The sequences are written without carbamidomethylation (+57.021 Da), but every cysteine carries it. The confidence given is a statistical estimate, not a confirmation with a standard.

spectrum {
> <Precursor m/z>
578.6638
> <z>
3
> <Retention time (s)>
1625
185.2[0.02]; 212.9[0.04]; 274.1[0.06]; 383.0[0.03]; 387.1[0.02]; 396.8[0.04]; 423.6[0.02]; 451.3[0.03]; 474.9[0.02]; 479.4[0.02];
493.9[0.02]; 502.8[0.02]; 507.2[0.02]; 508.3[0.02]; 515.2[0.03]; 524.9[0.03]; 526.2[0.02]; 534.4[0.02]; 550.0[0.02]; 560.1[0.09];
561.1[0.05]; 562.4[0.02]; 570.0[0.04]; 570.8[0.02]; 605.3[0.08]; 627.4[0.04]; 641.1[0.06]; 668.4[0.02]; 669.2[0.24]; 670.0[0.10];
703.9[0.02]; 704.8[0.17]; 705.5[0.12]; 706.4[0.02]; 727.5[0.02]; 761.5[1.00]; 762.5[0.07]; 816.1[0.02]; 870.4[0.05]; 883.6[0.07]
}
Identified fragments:
- 605.3: y13²⁺
- 669.2: y15²⁺
- 704.8: y16²⁺
- 761.5: y17²⁺
- 212.9: b2
- 396.8: b4
- 524.9: b6
Possible identities:
1) VIIAGAGGAAHLPGM(+15.99)IAAK 90%
PTMs: oxidation on M15
Mass error: +2.2 ppm
Bonds covered: 4 of 18
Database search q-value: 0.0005
Protein's organism: Trichococcus patagoniensis
Measured neutral mass: 1732.970 Da

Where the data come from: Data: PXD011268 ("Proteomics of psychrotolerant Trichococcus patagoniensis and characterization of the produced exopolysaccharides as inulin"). Derived from Trichococcus patagoniensis. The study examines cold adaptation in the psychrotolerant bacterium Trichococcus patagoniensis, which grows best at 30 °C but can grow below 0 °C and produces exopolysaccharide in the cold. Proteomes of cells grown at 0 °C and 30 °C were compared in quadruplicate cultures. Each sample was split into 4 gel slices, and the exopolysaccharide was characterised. Recorded for this sample: strain: DSM 18806T; material: cells; treatment: growth at 30 °C; extract: French press lysate, in-gel tryptic digest; fraction: gel slice d. Enzyme used for proteolysis: trypsin. Instrument: LTQ Orbitrap, CID. Low-resolution MS/MS; allow 0.5 m/z on fragment masses.